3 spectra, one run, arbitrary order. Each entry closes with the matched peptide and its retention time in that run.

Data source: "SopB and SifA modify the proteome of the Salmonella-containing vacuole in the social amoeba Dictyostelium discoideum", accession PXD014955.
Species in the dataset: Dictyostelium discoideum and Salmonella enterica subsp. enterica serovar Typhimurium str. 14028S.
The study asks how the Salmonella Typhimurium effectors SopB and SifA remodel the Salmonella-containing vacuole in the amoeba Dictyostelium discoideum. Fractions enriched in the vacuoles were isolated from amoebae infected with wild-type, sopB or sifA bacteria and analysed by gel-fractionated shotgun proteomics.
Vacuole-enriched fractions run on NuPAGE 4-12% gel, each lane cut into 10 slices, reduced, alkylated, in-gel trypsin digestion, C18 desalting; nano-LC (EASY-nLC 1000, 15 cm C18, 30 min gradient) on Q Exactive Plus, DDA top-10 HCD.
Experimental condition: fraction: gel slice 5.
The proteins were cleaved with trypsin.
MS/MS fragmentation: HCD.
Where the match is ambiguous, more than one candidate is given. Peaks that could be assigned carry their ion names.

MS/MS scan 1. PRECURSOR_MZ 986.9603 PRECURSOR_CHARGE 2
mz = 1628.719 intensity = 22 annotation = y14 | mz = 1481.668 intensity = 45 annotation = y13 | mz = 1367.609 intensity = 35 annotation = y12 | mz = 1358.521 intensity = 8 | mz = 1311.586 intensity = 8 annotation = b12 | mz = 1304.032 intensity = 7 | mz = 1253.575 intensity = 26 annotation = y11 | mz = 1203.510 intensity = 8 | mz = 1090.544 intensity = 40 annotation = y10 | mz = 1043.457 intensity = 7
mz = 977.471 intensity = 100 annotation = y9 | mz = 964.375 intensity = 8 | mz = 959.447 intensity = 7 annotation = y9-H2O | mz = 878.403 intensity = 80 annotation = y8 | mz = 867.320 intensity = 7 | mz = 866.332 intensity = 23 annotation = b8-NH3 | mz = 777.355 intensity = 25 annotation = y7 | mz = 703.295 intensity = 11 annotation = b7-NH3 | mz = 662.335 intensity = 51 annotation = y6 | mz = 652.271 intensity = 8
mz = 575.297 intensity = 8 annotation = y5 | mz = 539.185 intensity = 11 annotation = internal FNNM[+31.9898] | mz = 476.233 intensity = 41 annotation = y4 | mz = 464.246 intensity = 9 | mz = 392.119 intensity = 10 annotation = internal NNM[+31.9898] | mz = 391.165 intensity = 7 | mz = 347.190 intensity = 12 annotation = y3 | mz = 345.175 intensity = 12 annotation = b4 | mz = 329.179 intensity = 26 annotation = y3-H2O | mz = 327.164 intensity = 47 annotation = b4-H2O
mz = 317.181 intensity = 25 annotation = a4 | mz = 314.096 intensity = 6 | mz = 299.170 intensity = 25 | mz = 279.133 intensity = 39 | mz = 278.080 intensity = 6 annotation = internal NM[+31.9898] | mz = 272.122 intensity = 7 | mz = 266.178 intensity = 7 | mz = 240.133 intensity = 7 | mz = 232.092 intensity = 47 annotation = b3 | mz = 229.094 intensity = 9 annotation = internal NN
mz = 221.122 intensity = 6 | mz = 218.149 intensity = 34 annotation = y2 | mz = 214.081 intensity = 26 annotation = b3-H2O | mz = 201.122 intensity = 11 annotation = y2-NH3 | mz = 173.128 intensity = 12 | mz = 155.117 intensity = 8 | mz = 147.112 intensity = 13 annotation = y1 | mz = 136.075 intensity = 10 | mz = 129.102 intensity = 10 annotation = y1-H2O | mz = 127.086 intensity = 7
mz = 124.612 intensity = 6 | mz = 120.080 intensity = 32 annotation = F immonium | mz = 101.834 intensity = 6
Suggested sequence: SGSIFNNM[+31.9898]IVTDSVEEAK, 90%
Retention time: 16.1 min

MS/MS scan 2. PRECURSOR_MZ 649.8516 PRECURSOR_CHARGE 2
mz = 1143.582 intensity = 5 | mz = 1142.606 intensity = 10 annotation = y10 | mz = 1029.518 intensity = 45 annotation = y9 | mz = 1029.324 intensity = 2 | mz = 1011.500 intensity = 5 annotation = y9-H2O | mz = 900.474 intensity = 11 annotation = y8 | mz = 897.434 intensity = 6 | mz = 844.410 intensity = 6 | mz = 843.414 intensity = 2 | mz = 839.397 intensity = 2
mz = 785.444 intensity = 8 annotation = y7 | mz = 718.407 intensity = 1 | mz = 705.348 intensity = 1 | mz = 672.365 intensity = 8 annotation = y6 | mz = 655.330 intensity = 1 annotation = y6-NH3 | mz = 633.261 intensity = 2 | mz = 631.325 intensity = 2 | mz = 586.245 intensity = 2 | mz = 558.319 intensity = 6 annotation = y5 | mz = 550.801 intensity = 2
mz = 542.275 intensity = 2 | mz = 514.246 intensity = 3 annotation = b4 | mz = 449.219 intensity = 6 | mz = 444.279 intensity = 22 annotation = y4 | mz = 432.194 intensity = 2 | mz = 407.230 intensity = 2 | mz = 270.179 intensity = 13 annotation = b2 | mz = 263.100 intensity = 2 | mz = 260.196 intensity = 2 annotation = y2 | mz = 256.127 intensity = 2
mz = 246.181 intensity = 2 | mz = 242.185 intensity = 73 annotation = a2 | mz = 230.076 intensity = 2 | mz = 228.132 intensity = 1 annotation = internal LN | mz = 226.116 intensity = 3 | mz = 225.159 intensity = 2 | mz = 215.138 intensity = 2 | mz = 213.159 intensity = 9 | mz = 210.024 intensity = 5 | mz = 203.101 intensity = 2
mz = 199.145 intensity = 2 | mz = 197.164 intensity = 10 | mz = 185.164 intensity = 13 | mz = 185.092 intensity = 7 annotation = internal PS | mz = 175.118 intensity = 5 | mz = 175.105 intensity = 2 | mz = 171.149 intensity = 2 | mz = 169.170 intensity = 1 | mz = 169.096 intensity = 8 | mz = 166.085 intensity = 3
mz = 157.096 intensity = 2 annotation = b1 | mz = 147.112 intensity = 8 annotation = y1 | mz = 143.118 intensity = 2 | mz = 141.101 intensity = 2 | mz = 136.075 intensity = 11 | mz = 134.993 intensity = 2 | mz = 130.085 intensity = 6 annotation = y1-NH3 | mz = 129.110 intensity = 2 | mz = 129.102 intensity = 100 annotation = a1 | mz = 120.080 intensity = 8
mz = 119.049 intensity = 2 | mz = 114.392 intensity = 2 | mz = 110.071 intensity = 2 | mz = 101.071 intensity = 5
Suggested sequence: [+57.0215]-VIEDLNNPSLK, 85%
Retention time: 11.2 min

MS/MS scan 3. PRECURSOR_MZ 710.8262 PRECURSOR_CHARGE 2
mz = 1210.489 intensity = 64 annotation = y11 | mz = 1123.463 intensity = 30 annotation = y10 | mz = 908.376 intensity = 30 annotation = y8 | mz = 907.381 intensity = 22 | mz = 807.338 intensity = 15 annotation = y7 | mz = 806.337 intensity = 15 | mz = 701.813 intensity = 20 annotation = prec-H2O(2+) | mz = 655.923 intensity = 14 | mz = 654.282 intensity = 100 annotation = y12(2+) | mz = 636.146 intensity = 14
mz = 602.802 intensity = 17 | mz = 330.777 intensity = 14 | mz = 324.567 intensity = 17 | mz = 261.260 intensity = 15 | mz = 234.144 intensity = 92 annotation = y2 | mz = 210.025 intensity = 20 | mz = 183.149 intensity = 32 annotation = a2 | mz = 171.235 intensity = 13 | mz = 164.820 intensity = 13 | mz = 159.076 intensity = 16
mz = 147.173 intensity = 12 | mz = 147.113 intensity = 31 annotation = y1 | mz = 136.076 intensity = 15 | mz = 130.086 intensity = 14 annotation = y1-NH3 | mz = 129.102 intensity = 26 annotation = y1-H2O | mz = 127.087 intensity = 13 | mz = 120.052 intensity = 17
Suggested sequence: LPSSQTDDN[+0.9840]VESK, 90%
Retention time: 7.4 min